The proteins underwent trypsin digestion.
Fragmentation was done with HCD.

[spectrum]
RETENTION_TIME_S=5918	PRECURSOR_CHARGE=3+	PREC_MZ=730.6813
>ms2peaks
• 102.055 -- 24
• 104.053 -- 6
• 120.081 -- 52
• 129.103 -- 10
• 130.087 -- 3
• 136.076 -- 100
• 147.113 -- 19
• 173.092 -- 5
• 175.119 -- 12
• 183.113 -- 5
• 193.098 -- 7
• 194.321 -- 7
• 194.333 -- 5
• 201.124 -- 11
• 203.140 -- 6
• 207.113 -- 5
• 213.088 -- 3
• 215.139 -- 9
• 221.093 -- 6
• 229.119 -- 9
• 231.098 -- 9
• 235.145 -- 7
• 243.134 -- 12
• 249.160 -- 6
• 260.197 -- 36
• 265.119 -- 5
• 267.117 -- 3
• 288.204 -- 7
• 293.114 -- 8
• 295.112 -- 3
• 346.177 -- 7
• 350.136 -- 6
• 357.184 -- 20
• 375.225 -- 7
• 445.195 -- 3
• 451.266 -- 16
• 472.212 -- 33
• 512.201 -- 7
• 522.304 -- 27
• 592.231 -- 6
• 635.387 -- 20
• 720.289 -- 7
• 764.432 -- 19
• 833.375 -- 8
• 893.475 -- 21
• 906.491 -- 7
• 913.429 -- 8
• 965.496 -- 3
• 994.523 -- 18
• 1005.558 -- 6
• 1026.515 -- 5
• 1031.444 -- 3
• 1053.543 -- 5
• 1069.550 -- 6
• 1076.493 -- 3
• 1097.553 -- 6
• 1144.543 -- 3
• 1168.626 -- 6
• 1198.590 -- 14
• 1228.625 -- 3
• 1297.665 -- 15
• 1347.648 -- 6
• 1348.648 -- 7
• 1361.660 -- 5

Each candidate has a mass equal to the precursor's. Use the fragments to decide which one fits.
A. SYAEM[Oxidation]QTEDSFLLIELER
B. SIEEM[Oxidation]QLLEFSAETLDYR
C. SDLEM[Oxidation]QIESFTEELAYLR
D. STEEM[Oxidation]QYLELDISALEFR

C, sequence SDLEM[Oxidation]QIESFTEELAYLR.

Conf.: 98%
Identified fragments: 175.119 -> y(1), 288.204 -> y(2), 451.266 -> y(3), 522.304 -> y(4), 635.387 -> y(5), 764.432 -> y(6), 893.475 -> y(7), 994.523 -> y(8), 1228.625 -> y(10), 445.195 -> b(4), 592.231 -> b(5), 720.289 -> b(6), 833.375 -> b(7), 1031.444 -> b(9)-H2O, 201.124 -> int(DL-CO), 213.088 -> int(TE-H2O), 215.139 -> int(LE-CO), 229.119 -> int(DL), 231.098 -> int(TE), 243.134 -> int(LE), 102.055 -> immonium E, 104.053 -> immonium M, 120.081 -> immonium F, 136.076 -> immonium Y